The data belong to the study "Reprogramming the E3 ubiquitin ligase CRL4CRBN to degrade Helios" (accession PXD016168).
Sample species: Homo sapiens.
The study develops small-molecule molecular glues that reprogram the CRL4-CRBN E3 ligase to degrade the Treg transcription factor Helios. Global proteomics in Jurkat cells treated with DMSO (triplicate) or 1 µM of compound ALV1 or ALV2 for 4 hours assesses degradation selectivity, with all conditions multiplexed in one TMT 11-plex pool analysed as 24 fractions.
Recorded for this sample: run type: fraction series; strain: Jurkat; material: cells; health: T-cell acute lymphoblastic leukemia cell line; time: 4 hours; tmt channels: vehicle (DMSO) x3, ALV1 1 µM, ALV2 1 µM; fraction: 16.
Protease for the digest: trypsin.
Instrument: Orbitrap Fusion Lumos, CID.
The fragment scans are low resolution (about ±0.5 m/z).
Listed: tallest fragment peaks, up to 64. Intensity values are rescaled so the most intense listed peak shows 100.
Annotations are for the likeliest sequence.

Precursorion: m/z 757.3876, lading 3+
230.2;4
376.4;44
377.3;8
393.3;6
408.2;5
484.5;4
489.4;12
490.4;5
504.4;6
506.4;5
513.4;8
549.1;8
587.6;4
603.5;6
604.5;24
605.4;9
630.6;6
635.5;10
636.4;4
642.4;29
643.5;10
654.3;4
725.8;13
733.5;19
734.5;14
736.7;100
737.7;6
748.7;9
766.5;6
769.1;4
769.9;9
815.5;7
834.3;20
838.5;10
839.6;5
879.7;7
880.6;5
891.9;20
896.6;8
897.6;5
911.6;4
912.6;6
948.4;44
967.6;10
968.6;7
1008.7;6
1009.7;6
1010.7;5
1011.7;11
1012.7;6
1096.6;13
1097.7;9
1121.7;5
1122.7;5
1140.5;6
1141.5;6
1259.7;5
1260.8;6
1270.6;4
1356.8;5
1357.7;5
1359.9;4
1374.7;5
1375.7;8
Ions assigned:
mz,ion
376.4,y1
489.4,y2
604.5,y3
733.5,y4
896.6,y5
1011.7,y6
506.4,y6²⁺
766.5,y10²⁺
513.4,b3
642.4,b4
838.5,b6
967.6,b7
484.5,b7²⁺
1096.6,b8
549.1,b8²⁺
1259.7,b9
630.6,b9²⁺
1374.7,b10
834.3,b12²⁺
948.4,b14²⁺
1356.8,b10-H2O
377.3,y1 iso1
490.4,y2 iso1
605.4,y3 iso1
643.5,b4 iso1
839.6,b6 iso1
897.6,y5 iso1
968.6,b7 iso1
1012.7,y6 iso1
1097.7,b8 iso1
1357.7,b10-H2O iso1
First choice: (+229.16)-PSVEPVEEYDYEDLK(+229.16) (prob. 99%)
Elemental formula: C97[13C]8H158N18[15N]2O35
Error: +0.1 ppm
Intensity explained: 53%
Cleavages seen: 12 of 14
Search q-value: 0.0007
Order not fixed by the main ion series: P1-V3